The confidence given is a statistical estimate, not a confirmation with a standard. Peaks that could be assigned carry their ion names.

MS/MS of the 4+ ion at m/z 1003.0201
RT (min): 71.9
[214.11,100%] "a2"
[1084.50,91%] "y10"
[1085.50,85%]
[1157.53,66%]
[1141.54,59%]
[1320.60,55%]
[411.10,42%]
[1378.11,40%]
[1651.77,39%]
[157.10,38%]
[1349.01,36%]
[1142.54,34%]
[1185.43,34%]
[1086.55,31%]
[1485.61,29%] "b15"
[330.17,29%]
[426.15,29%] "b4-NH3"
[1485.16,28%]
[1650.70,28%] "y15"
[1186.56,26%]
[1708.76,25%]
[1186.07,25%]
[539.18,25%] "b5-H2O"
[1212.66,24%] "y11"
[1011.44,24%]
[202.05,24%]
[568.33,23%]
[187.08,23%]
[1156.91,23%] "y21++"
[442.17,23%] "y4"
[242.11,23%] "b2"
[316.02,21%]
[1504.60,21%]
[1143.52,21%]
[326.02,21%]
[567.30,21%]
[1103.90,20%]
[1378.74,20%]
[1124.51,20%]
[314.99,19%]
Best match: (+57.02)-AISNNEADAVTLDGGLVYEAGLKPNNLKPVVAEFHGTK
Estimated confidence: unlikely

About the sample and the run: Protein cleavage by trypsin. Note that fragmentation was by HCD. Fragments were measured at unit resolution, so match them within 0.5 m/z.